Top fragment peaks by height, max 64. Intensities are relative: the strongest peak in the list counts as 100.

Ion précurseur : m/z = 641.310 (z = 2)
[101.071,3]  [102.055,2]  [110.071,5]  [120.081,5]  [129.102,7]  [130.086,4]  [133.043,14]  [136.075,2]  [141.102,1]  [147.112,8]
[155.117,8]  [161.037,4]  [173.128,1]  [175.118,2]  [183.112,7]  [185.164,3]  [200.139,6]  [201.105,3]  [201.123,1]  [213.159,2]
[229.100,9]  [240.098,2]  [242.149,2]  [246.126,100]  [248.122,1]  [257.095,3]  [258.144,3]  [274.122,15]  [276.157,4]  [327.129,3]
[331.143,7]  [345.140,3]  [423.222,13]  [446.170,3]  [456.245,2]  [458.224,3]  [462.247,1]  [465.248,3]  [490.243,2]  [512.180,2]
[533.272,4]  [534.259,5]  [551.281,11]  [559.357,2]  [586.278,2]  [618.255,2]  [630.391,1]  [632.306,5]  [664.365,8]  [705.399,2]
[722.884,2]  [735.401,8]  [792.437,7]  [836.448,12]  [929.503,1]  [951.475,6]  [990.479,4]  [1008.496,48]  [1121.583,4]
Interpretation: C[Carbamidomethyl]LGDTAIQFEK
Confidence: 99%
PTMs: carbamidomethylation on C1
Formula: C55H88N14O19S
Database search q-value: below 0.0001
Precursor neutral mass: 1280.605 Da
Matched peaks: 246.13 a2+ | 1008.50 y9+ | 274.12 b2+ | 133.04 a1+ | 423.22 y3+ | 836.45 y7+ | 551.28 y4+ | 735.40 y6+ | 147.11 y1+ | 664.37 y5+ | 331.14 b3+ | 129.10 y1-H2O+ | 951.48 y8+ | 534.26 y4-NH3+ | 120.08 Imm-F | 632.31 prec-H2O++ | 533.27 y4-H2O+ | 1121.58 y10+ | 990.48 y9-H2O+ | 276.16 y2+ | 130.09 y1-NH3+ | 446.17 b4+ | 345.14 GDTA internal | 258.14 y2-H2O+ | 101.07 Imm-Q | 102.06 Imm-E | 618.26 b6+ | 242.15 IQ internal

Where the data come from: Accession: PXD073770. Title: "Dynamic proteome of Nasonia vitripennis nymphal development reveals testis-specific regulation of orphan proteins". The sample material stems from Nasonia vitripennis. The proteins were cleaved with trypsin. The instrument in this experiment was Q Exactive HF.